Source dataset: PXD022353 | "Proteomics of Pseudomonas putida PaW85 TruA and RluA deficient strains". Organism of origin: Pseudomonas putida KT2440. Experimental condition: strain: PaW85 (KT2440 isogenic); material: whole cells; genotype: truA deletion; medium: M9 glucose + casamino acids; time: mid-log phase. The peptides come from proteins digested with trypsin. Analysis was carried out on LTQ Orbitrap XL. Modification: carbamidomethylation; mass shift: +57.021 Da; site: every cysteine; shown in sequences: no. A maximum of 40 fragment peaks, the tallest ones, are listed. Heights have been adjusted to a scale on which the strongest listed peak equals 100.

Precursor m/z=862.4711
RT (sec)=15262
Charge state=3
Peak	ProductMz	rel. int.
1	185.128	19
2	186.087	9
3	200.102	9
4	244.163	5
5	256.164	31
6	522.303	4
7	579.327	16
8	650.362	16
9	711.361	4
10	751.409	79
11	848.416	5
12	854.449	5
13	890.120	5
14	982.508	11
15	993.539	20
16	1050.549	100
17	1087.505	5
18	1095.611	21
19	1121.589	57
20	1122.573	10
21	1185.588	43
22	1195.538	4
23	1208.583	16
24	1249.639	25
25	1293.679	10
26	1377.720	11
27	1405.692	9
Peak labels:
* 522.303 = y(4)
* 579.327 = y(5)
* 650.362 = y(6)
* 751.409 = y(7)
* 993.539 = y(9)
* 1050.549 = y(10)
* 1121.589 = y(11)
* 1249.639 = y(13)
* 1377.720 = y(14)
* 185.128 = b(2)
* 256.164 = b(3)
* 982.508 = b(10)
* 1095.611 = b(11)
* 186.087 = int. QG
* 200.102 = int. QA
Top hit: ALALQAGEVELIQGAAGEITAGTFVR [near certain, 99%]
Molecular formula: C114H189N31O37 | Precursor error: +2.1 ppm | Explained intensity: 78% | Bond coverage: 13 of 25 | Precursor neutral mass: 2584.391 Da